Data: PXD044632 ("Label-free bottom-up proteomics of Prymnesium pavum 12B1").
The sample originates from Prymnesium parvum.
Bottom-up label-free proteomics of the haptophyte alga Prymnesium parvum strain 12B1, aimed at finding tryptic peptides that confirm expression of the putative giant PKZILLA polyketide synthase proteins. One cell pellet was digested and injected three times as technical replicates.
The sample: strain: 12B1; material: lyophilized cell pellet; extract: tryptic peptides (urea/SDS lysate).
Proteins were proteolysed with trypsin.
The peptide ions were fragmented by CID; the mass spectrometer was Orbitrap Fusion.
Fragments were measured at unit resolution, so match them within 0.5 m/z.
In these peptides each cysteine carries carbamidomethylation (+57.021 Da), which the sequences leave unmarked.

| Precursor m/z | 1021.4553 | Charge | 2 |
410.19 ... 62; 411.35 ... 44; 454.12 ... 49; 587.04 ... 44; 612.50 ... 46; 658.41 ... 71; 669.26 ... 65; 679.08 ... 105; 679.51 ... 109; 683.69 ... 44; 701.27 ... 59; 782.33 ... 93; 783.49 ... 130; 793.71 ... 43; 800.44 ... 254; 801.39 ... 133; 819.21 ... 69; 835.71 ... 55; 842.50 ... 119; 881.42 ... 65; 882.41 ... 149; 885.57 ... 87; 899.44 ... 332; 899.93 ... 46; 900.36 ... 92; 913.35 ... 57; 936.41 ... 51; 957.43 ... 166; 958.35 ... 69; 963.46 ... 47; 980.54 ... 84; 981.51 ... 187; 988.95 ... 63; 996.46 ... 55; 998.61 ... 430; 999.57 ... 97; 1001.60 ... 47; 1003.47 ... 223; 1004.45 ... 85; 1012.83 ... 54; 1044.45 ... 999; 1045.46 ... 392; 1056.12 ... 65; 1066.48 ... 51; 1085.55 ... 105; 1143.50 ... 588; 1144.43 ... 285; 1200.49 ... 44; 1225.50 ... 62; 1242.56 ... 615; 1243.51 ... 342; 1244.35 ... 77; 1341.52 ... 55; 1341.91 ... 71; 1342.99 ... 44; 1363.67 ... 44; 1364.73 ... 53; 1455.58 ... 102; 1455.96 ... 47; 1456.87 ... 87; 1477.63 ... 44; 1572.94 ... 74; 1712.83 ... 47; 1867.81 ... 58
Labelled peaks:
y5	679.51
b6	701.27
b7-H2O	782.33
b7-NH3 or y13-H2O++	783.49
b7	800.44
b7 isotope	801.39
y6	842.50
b8-H2O	881.42
b8-NH3	882.41
b8	899.44
y7	957.43
y7 isotope	958.35
b9-H2O	980.54
b9-NH3	981.51
b9	998.61
b9 isotope	999.57
y8	1044.45
y8 isotope	1045.46
b10	1085.55
y9	1143.50
y9 isotope	1144.43
b11	1200.49
y10-NH3	1225.50
y10	1242.56
y10 isotope	1243.51
y11	1341.52
b12	1363.67
y12	1455.58
b13	1477.63
y14	1712.83
b16	1867.81
Leading candidate: TDIEQNVVVSDYNQM[+15.9949]DR (very strong, 99%)
Chemical formula: C83H132N24O34S
Precursor mass error: -4.8 ppm
Bonds covered: 11 of 16
Protein: T-complex protein 1 subunit delta (AB1Y20_014636, A0AB34IE59)
Position in protein: 268-284
Measured neutral mass: 2040.896 Da
Residues whose order the peaks leave open: T1-I3, E4-Q5, Q14-D16